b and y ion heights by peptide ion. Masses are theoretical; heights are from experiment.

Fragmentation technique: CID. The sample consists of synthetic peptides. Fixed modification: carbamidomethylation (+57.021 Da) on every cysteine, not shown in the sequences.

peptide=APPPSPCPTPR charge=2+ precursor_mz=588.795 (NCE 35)
pico 169.097 intens. 1 b2;
pico 175.119 intens. 1 y1;
pico 266.150 intens. 2 b3;
pico 272.172 intens. 1 y2;
pico 363.203 intens. 1 b4;
pico 364.181 intens. 1 y6^2;
pico 373.219 intens. 1 y3;
pico 407.697 intens. 1 y7^2;
pico 450.235 intens. 1 b5;
pico 456.224 intens. 1 y8^2;
pico 470.272 intens. 1 y4;
pico 504.750 intens. 100 y9^2;
pico 547.287 intens. 1 b6;
pico 553.277 intens. 25 y10^2;
pico 630.303 intens. 1 y5;
pico 707.318 intens. 1 b7;
pico 727.356 intens. 5 y6;
pico 804.371 intens. 1 b8;
pico 814.388 intens. 1 y7;
pico 905.419 intens. 1 b9;
pico 911.440 intens. 12 y8;
pico 1002.471 intens. 1 b10;
pico 1008.493 intens. 40 y9;
pico 1105.546 intens. 1 y10

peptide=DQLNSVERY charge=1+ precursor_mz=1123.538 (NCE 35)
pico 338.182 intens. 2 y2;
pico 357.177 intens. 1 b3;
pico 467.225 intens. 1 y3;
pico 471.220 intens. 1 b4;
pico 558.252 intens. 1 b5;
pico 566.293 intens. 1 y4;
pico 653.325 intens. 2 y5;
pico 657.320 intens. 1 b6;
pico 767.368 intens. 1 y6;
pico 786.363 intens. 1 b7;
pico 880.452 intens. 3 y7;
pico 942.464 intens. 8 b8;
pico 1008.511 intens. 100 y8

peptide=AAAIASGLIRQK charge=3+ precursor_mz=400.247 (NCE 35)
pico 143.081 intens. 100 b2;
pico 147.113 intens. 1 y1;
pico 214.119 intens. 47 b3;
pico 216.140 intens. 1 y3^2;
pico 272.682 intens. 1 y4^2;
pico 275.171 intens. 1 y2;
pico 327.203 intens. 36 b4;
pico 329.224 intens. 5 y5^2;
pico 357.735 intens. 12 y6^2;
pico 431.272 intens. 2 y3;
pico 462.785 intens. 1 b10^2;
pico 485.272 intens. 3 b6;
pico 526.814 intens. 1 b11^2;
pico 542.293 intens. 1 b7;
pico 544.357 intens. 4 y4;
pico 564.348 intens. 58 y11^2;
pico 655.377 intens. 1 b8;
pico 657.441 intens. 1 y5;
pico 714.462 intens. 1 y6;
pico 801.494 intens. 1 y7;
pico 872.531 intens. 1 y8;
pico 924.562 intens. 1 b10

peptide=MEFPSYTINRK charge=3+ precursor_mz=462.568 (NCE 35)
pico 147.113 intens. 1 y1;
pico 261.090 intens. 13 b2;
pico 265.674 intens. 1 y4^2;
pico 303.214 intens. 1 y2;
pico 316.198 intens. 1 y5^2;
pico 397.730 intens. 1 y6^2;
pico 408.159 intens. 2 b3;
pico 417.257 intens. 1 y3;
pico 441.246 intens. 1 y7^2;
pico 489.772 intens. 19 y8^2;
pico 505.212 intens. 1 b4;
pico 530.341 intens. 1 y4;
pico 563.306 intens. 100 y9^2;
pico 592.244 intens. 1 b5;
pico 627.828 intens. 56 y10^2;
pico 631.389 intens. 1 y5;
pico 755.307 intens. 1 b6;
pico 794.452 intens. 1 y6;
pico 856.355 intens. 1 b7;
pico 881.484 intens. 1 y7;
pico 978.537 intens. 1 y8